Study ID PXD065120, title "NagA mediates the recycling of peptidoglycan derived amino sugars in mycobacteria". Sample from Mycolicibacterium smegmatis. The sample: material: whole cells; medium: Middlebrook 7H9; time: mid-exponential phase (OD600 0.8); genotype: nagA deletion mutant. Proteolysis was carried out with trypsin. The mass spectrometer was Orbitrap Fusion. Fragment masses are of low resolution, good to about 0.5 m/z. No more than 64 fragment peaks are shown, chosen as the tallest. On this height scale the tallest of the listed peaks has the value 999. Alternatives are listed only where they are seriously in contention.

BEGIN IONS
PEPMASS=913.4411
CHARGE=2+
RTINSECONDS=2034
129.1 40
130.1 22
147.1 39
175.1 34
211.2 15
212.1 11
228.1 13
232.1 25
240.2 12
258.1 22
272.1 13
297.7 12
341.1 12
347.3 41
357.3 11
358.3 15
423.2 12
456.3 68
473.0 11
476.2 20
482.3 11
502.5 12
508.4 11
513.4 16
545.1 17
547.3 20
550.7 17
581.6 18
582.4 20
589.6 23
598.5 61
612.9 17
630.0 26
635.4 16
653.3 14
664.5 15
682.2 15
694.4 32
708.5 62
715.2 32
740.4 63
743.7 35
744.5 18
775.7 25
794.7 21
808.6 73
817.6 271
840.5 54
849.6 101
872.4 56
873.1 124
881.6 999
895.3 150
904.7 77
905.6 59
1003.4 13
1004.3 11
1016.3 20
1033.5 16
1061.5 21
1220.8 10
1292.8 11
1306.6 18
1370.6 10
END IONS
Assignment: ARLDRYEEM(+15.99)VAEAEK (99%)
Matched intensity: 12% | Observed mass: 1824.868 Da | Residues the ladder does not order: A1-L3, R5-V10, A13-E14
Assigned peaks: 129.1 -> y1-H2O, 147.1 -> y1, 347.3 -> y3, 456.3 -> b4, 476.2 -> y4, 547.3 -> y5, 740.4 -> b12++, 743.7 -> y12++, 840.5 -> b14++